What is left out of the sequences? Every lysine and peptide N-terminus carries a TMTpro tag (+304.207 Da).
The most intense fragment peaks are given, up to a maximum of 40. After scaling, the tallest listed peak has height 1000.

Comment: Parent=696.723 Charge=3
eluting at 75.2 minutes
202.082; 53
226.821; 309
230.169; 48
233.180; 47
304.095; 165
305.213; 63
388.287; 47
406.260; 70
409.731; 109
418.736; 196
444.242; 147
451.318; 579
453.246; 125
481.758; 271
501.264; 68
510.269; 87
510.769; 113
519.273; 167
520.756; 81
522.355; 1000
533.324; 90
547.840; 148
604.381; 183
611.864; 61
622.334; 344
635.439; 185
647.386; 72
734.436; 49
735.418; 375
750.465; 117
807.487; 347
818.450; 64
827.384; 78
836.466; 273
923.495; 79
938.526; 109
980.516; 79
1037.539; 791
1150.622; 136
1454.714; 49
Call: TTDLTSGGIMGDIAK
P(correct): 0.99
Mods: only the fixed ones | Formula: C77[13C]14H156N18[15N]4O30S | Calculated mass: 2087.1430 Da | Intensity explained: 65% | Neutral mass: 2087.147 Da
Assignments:
202.082; 53 internal SGG
226.821; 309 ?
230.169; 48 ?
233.180; 47 ?
304.095; 165 internal MGD
305.213; 63 intact tag
388.287; 47 ?
406.260; 70 b1
409.731; 109 ?
418.736; 196 ?
444.242; 147 ?
451.318; 579 y1
453.246; 125 ?
481.758; 271 ?
501.264; 68 ?
510.269; 87 ?
510.769; 113 ?
519.273; 167 ?
520.756; 81 ?
522.355; 1000 y2
533.324; 90 ?
547.840; 148 ?
604.381; 183 ?
611.864; 61 ?
622.334; 344 b3
635.439; 185 y3
647.386; 72 ?
734.436; 49 ?
735.418; 375 b4
750.465; 117 y4
807.487; 347 y5
818.450; 64 b5-H2O
827.384; 78 ?
836.466; 273 b5
923.495; 79 b6
938.526; 109 y6
980.516; 79 b7
1037.539; 791 b8
1150.622; 136 b9
1454.714; 49 ?

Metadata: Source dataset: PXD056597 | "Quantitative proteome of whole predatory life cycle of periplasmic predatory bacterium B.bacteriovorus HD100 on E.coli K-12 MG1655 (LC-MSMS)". Sample from Bdellovibrio bacteriovorus HD100. Sample details: strain: HD100 and K-12 MG1655; material: cell pellet; genotype: wild type; medium: Ca/HEPES buffer. The proteins had been digested by trypsin. Acquisition was done on Orbitrap Fusion Lumos.